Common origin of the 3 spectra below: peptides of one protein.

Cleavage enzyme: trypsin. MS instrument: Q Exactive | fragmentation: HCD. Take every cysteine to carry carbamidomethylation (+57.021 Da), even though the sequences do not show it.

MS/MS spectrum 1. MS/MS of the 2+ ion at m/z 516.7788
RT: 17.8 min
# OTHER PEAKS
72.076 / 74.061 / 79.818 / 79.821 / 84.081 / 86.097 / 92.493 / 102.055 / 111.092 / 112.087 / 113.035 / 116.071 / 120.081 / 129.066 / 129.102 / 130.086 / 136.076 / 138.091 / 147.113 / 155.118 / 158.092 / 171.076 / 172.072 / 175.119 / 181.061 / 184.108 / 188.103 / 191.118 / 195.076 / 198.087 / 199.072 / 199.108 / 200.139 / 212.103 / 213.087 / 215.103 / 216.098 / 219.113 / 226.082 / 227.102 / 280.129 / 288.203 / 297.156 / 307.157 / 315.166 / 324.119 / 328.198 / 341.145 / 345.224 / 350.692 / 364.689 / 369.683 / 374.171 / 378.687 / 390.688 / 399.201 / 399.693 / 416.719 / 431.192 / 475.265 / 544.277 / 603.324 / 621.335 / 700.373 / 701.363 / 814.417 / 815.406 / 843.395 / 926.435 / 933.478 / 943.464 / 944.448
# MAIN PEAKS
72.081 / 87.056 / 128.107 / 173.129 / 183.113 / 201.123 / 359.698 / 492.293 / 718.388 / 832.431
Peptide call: VTNPEFGIR (high)
Assigned peaks:
mz,ion
72.08,V immonium
74.06,T immonium
86.10,L/I immonium
87.06,N immonium
102.06,E immonium
112.09,R-NH3 immonium
120.08,F immonium
158.09,y1-NH3
173.13,a2
175.12,y1
183.11,b2-H2O
184.11,int(NP-CO)
188.10,int(TN-CO)
198.09,int(TN-H2O)
199.11,int(PE-CO)
201.12,b2
212.10,int(NP)
216.10,int(TN)
227.10,int(PE)
288.20,y2
297.16,b3-H2O
315.17,b3
328.20,y3-NH3
341.15,int(NPE)
345.22,y3
350.69,y6-H2O 2+
359.70,y6 2+
374.17,int(PEF)
416.72,y7 2+
431.19,int(PEFG)
475.27,y4-NH3
492.29,y4
544.28,int(PEFGI)
603.32,y5-H2O
621.34,y5
700.37,y6-H2O
701.36,y6-NH3
718.39,y6
814.42,y7-H2O
815.41,y7-NH3
832.43,y7
933.48,y8

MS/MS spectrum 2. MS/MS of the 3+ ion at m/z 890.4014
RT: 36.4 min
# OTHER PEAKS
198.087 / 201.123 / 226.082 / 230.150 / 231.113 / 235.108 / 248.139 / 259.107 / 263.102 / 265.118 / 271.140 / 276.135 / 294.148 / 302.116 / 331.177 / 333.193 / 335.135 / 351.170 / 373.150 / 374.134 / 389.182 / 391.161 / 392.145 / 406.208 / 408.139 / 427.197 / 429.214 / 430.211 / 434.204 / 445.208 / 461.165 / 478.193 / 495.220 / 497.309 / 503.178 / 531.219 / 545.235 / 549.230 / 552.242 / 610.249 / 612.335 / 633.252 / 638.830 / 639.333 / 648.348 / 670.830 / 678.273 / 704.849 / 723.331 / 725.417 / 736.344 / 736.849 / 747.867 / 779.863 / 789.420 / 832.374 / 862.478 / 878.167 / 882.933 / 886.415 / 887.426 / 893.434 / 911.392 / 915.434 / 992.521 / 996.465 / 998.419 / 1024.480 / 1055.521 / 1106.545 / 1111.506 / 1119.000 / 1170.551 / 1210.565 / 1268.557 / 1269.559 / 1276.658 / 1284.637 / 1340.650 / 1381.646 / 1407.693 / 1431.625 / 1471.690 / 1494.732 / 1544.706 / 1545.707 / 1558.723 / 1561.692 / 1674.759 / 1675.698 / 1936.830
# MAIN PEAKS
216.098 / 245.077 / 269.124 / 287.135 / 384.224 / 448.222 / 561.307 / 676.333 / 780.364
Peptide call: ASQFDEYGNVSMGIDEHIDIPGM[Oxidation]K (high)
Assigned peaks:
mz,ion
230.15,y2-CH4SO
269.12,b3-H2O
271.14,int(GNV)
287.14,b3
294.15,y2
302.12,int(PGM[Oxidation])
335.14,int(YGN)
351.17,y3
374.13,int(FDE-H2O)
384.22,y4-CH4SO
389.18,int(SMGI)
391.16,int(QFD)
392.15,int(FDE)
406.21,a4
408.14,int(DEY)
430.21,y4-H2O
434.20,b4
448.22,y4
478.19,int(SQFD)
495.22,int(IDEH)
497.31,y5-CH4SO
531.22,b5-H2O
549.23,b5
561.31,y5
612.34,y6-CH4SO
638.83,y12-CH4SO 2+
670.83,y12 2+
676.33,y6
678.27,b6
725.42,y7-CH4SO
736.34,y13 2+
736.85,y13 2+ isotope
747.87,y14-CH4SO 2+
779.86,y14 2+
780.36,y14 2+ isotope
789.42,y7
862.48,y8-CH4SO
886.42,y16 2+
996.47,y18 2+
1055.52,y9
1106.55,y10-CH4SO
1170.55,y10
1276.66,y12-CH4SO
1340.65,y12
1407.69,y13-CH4SO
1471.69,y13
1494.73,y14-CH4SO
1558.72,y14

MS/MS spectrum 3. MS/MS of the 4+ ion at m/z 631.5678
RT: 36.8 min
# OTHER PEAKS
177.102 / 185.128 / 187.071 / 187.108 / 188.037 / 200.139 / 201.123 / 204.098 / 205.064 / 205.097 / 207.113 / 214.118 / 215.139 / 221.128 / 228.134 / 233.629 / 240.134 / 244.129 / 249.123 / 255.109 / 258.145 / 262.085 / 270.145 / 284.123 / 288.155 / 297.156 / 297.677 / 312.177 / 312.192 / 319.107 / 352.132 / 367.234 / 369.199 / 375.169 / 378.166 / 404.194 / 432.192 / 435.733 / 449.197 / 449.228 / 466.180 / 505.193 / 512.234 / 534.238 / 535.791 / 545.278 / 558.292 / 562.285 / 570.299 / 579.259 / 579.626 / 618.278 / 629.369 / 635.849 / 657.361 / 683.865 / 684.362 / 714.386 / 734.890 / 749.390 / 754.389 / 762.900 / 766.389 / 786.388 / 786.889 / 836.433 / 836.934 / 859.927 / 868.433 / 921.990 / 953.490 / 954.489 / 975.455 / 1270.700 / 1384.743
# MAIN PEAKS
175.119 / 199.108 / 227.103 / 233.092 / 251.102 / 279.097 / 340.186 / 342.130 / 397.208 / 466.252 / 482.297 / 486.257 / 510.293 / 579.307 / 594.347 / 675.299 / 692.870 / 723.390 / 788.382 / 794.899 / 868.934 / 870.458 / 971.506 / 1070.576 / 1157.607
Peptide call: YDPEIGIFGM[Oxidation]NLSVTFEKPGHR (high)
Assigned peaks:
mz,ion
175.12,y1
177.10,int(FG-CO)
187.11,int(SV)
199.11,int(PE-CO)
200.14,int(NL-CO)
201.12,int(LS)
205.06,int(GM[Oxidation])
205.10,int(FG)
221.13,int(TF-CO)
227.10,int(PE)
228.13,int(NL)
233.63,y4 2+
240.13,int(EK-H2O)
249.12,int(TF)
251.10,a2
258.15,int(EK)
262.09,int(M[Oxidation]N)
270.15,int(SVT-H2O)
279.10,b2
288.16,int(SVT)
297.68,y5 2+
312.18,y2
319.11,int(GM[Oxidation]N)
340.19,int(PEI)
342.13,int(DPE)
352.13,int(FGM[Oxidation])
369.20,y3
375.17,int(M[Oxidation]NL)
378.17,int(TFE)
397.21,int(PEIG)
432.19,int(GM[Oxidation]NL)
435.73,y7 2+
449.23,y4-NH3
466.25,y4
486.26,y8 2+
505.19,b4
510.29,int(PEIGI)
535.79,y9 2+
570.30,y10-H2O 2+
579.31,y10 2+
594.35,y5
618.28,b5
635.85,y11 2+
657.36,int(PEIGIF)
675.30,b6
683.87,y12-H2O 2+
684.36,y12-NH3 2+
692.87,y12 2+
723.39,y6
762.90,y14-CH4SO 2+
766.39,y13 2+
786.39,y14-NH3 2+
786.89,y14-NH3 2+ isotope
788.38,b7
794.90,y14 2+
836.43,y15-CH4SO 2+
836.93,y15-CH4SO 2+ isotope
859.93,y15-NH3 2+
868.43,y15 2+
868.93,y15 2+ isotope
870.46,y7
953.49,y17 2+
971.51,y8
1070.58,y9
1157.61,y10
1270.70,y11
1384.74,y12

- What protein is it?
  Large ribosomal subunit protein uL5 (rpl5, O26124, Methanothermobacter thermautotrophicus).

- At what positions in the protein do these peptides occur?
  VTNPEFGIR (47-55), ASQFDEYGNVSMGIDEHIDIPGMK (88-111), YDPEIGIFGMNLSVTFEKPGHR (112-133).

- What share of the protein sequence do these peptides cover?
  They cover 55 of 168 residues (33%).